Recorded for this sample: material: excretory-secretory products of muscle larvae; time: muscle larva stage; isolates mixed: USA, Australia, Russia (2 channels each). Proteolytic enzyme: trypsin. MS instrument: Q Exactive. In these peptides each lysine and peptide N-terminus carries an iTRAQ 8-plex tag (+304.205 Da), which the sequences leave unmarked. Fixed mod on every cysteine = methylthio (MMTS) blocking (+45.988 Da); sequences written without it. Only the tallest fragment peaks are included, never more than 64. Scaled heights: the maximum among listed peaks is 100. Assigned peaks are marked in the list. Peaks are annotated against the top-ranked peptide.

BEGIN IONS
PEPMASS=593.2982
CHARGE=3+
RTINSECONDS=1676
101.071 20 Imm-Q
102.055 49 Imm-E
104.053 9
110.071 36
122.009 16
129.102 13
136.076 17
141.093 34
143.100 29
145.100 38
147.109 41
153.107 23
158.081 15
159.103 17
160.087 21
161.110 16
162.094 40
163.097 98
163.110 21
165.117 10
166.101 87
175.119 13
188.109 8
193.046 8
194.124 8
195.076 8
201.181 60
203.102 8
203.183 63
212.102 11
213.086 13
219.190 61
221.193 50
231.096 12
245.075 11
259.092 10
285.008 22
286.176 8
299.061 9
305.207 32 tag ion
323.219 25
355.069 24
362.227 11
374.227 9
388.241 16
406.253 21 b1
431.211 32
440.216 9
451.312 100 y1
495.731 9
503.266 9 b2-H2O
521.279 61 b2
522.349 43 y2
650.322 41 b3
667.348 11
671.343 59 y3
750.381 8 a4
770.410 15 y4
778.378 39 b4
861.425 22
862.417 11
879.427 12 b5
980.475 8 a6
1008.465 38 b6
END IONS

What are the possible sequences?
TDEQTEVCAK
Chance of being right: 99%

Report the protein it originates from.
Uncharacterized protein (T4A_4400, A0A0V1ENT4), residues 62 to 71 (other genes whose proteins hold it: 5).

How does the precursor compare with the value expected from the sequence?
Referenced to the computed m/z of 593.3022, the error is -6.7 ppm.

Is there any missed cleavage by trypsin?
No missed cleavages.

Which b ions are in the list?
b1, b2, b3, b4, b5 and b6.